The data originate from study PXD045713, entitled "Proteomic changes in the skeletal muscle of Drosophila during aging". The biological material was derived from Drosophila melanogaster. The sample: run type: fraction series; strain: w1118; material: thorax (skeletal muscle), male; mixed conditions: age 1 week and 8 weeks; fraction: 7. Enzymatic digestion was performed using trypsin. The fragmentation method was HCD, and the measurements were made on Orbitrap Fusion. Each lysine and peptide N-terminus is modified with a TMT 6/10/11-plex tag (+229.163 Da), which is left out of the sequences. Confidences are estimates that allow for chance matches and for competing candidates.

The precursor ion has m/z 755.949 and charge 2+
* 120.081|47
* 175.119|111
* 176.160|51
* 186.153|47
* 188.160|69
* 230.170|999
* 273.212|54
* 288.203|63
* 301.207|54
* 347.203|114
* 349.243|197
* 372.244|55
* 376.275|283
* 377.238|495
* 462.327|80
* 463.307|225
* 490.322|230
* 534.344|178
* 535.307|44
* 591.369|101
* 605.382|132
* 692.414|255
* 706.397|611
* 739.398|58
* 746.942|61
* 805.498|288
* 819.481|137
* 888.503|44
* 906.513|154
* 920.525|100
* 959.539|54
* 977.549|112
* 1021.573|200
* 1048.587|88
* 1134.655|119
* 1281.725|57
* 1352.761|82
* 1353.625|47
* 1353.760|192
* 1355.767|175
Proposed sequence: FITDLSAASK (firm, 99%)
Mods: only the fixed ones; Formula: C63[13C]8H117N13[15N]2O20; Calculated monoisotopic mass: 1509.8808 Da; Explained intensity: 80%; Taxon: Drosophila melanogaster; Observed mass: 1509.883 Da; Residues the ladder does not order: none
Fragment matches: 120.081 is imm(F), 230.170 is whole tag, 349.243 is a1, 376.275 is y1, 377.238 is b1, 462.327 is a2, 463.307 is y2, 490.322 is b2, 534.344 is y3, 591.369 is b3, 605.382 is y4, 692.414 is y5, 706.397 is b4, 746.942 is parent-H2O^2, 805.498 is y6, 819.481 is b5, 888.503 is b6-H2O, 906.513 is b6, 920.525 is y7, 959.539 is b7-H2O, 977.549 is b7, 1021.573 is y8, 1048.587 is b8, 1134.655 is y9